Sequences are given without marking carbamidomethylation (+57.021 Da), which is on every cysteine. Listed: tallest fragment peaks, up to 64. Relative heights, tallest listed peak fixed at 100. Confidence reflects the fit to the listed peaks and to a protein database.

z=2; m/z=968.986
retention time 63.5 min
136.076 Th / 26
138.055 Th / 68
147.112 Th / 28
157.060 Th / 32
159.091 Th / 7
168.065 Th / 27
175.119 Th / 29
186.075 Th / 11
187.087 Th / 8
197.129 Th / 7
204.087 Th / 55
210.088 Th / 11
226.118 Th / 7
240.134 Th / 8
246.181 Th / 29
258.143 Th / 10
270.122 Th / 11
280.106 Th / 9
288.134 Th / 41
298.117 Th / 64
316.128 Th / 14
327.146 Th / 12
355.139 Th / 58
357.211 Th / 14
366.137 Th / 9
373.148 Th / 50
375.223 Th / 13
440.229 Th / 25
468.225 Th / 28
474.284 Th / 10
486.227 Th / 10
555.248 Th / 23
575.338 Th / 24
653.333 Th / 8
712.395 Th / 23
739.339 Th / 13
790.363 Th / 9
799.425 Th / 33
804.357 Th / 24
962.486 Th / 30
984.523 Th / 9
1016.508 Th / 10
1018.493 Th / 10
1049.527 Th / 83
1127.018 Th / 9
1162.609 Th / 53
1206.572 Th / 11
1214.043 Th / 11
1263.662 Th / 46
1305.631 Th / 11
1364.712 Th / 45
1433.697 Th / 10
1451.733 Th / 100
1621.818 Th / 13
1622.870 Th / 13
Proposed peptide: EWGLSTTLSYSHTVEVK [very high]
Mods: none
Chemical formula: C87H133N21O29
Cleavages seen: 15 of 16
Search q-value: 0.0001
Observed mass: 1935.957 Da
Fragment ions:
136.076 Th / 26 <imm(Y)>
138.055 Th / 68 <unassigned>
147.112 Th / 28 <y1>
157.060 Th / 32 <unassigned>
159.091 Th / 7 <imm(W)>
168.065 Th / 27 <unassigned>
175.119 Th / 29 <unassigned>
186.075 Th / 11 <unassigned>
187.087 Th / 8 <unassigned>
197.129 Th / 7 <unassigned>
204.087 Th / 55 <unassigned>
210.088 Th / 11 <unassigned>
226.118 Th / 7 <unassigned>
240.134 Th / 8 <internal GLS-H2O>
246.181 Th / 29 <y2>
258.143 Th / 10 <internal GLS>
270.122 Th / 11 <unassigned>
280.106 Th / 9 <unassigned>
288.134 Th / 41 <a2>
298.117 Th / 64 <b2-H2O>
316.128 Th / 14 <b2>
327.146 Th / 12 <unassigned>
355.139 Th / 58 <b3-H2O>
357.211 Th / 14 <y3-H2O>
366.137 Th / 9 <unassigned>
373.148 Th / 50 <b3>
375.223 Th / 13 <y3>
440.229 Th / 25 <unassigned>
468.225 Th / 28 <b4-H2O>
474.284 Th / 10 <y4>
486.227 Th / 10 <b4>
555.248 Th / 23 <b5-H2O>
575.338 Th / 24 <y5>
653.333 Th / 8 <unassigned>
712.395 Th / 23 <y6>
739.339 Th / 13 <unassigned>
790.363 Th / 9 <unassigned>
799.425 Th / 33 <y7>
804.357 Th / 24 <unassigned>
962.486 Th / 30 <y8>
984.523 Th / 9 <unassigned>
1016.508 Th / 10 <unassigned>
1018.493 Th / 10 <unassigned>
1049.527 Th / 83 <y9>
1127.018 Th / 9 <unassigned>
1162.609 Th / 53 <y10>
1206.572 Th / 11 <unassigned>
1214.043 Th / 11 <unassigned>
1263.662 Th / 46 <y11>
1305.631 Th / 11 <unassigned>
1364.712 Th / 45 <y12>
1433.697 Th / 10 <unassigned>
1451.733 Th / 100 <y13>
1621.818 Th / 13 <y15>
1622.870 Th / 13 <unassigned>

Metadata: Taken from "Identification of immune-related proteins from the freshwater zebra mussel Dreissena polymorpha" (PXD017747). The origin of the sample is Dreissena polymorpha. The protease here was trypsin. The measurements were made on Q Exactive HF.